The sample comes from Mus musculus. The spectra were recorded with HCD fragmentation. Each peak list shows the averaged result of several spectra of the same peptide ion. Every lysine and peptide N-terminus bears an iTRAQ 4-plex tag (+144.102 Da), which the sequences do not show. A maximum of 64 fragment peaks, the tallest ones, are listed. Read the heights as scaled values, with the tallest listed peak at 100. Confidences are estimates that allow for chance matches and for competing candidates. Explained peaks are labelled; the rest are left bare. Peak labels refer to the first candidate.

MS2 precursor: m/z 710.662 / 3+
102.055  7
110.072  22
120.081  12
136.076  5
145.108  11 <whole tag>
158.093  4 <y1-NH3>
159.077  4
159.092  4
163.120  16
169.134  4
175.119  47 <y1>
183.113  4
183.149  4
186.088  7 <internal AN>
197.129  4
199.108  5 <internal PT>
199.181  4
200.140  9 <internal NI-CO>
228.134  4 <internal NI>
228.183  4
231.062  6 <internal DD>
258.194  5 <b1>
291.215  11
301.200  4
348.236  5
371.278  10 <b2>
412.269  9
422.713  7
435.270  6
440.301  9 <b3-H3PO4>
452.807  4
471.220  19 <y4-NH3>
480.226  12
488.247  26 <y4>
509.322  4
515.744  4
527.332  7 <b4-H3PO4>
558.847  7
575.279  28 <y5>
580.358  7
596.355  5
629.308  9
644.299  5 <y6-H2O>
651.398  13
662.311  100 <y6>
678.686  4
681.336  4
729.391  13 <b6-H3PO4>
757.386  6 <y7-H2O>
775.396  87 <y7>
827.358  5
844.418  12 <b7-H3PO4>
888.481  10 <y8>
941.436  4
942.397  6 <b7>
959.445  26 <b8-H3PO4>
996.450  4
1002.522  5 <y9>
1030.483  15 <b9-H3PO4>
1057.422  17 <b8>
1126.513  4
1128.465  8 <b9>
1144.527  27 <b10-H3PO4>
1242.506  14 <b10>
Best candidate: LLS[+79.9663]SSDDDANILSSPTDR
Estimated confidence: fair
Other candidates: LLSS[+79.9663]SDDDANILSSPTDR - speculative; LLSSS[+79.9663]DDDANILSSPTDR - speculative
Positional isomers that this scan does not fully resolve.